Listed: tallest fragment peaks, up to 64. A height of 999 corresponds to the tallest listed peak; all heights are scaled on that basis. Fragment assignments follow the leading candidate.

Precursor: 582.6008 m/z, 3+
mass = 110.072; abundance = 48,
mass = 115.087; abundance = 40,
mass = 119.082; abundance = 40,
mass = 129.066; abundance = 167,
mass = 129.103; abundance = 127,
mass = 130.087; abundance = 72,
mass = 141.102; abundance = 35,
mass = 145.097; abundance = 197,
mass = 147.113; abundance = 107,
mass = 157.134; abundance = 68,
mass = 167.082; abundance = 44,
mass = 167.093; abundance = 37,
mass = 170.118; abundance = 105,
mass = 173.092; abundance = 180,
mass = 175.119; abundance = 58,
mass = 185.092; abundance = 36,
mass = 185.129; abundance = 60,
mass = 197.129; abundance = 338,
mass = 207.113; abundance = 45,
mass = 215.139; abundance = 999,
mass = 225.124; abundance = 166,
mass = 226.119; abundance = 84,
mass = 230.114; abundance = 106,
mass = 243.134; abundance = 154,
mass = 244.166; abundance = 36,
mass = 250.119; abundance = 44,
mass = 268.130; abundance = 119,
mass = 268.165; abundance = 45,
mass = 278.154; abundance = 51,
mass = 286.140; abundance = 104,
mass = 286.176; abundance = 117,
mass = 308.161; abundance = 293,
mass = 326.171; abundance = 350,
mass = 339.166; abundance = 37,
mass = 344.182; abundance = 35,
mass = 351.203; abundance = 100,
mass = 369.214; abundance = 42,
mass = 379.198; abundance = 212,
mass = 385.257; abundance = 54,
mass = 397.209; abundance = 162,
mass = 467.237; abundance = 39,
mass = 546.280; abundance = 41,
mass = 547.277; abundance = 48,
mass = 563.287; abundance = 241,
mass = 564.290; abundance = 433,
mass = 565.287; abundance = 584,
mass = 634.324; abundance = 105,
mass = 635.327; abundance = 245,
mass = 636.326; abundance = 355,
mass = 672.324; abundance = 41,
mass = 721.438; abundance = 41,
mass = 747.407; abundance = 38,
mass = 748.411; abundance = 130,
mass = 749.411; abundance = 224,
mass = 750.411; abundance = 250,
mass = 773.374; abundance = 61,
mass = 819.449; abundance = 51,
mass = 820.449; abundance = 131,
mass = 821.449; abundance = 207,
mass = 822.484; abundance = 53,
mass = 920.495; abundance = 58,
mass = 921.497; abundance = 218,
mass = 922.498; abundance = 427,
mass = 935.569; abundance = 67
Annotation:
  175.119 y1 +R
  286.140 y4^2 +C(+57.02)HV
  672.324 y5 +T
  773.374 y6 +T
  110.072 immonium H
Candidate: SC(+57.02)PQWNSLTTC(+57.02)HVR
Estimated probability: 0.75
Lower-ranked matches: another sequence or form, 0.25
Observed mass: 1744.781 Da
Likely also present: EITALAPSTMK (2+, m/z 581.31): y1 147.113, b2 243.134, y2 278.154, b3 344.182, y3 379.198, y5 563.287, y6 634.324, y7 747.407

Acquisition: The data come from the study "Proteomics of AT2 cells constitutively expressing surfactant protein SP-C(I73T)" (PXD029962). The sample comes from Mus musculus. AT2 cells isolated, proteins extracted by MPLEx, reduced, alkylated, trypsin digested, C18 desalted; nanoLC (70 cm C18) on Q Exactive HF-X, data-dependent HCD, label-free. Sample details: strain: C57BL/6J; material: isolated lung alveolar type 2 cells; genotype: wild type (WT/CreERT). Digestion was done with trypsin. The fragmentation method was HCD.